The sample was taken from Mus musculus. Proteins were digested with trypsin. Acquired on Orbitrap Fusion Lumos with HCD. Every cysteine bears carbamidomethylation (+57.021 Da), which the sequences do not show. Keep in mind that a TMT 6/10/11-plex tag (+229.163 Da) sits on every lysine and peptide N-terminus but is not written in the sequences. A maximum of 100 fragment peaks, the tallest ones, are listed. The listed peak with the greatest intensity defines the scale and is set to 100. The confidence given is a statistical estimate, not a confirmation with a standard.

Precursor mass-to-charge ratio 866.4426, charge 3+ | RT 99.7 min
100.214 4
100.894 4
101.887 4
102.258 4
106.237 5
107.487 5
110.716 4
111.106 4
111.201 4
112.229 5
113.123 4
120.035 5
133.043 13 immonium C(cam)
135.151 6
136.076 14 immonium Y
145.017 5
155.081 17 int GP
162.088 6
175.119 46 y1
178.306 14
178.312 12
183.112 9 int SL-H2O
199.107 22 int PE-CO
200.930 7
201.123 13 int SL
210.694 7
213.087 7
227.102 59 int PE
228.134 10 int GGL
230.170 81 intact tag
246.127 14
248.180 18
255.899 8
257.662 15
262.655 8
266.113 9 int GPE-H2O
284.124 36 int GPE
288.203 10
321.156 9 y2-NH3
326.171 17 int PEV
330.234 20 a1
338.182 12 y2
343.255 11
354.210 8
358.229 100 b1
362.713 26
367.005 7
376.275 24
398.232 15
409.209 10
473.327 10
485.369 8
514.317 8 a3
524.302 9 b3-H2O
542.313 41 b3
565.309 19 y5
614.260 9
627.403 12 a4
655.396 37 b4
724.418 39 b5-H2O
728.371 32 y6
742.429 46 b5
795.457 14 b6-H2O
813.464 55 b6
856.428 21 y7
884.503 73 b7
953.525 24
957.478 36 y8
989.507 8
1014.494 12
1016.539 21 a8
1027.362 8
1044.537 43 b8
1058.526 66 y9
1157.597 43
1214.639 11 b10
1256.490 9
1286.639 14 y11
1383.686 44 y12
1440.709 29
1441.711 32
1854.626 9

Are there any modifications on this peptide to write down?
Modifications to report: none.

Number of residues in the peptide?
Residue count: 22.

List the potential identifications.
QPSLSAACLGPEVTTQYGGLYR
Confidence: high, 99%

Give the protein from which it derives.
Acylamino-acid-releasing enzyme (Apeh, Q8R146), residues 23 to 44.

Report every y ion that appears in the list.
y1, y2, y5, y6, y7, y8, y9, y11 and y12.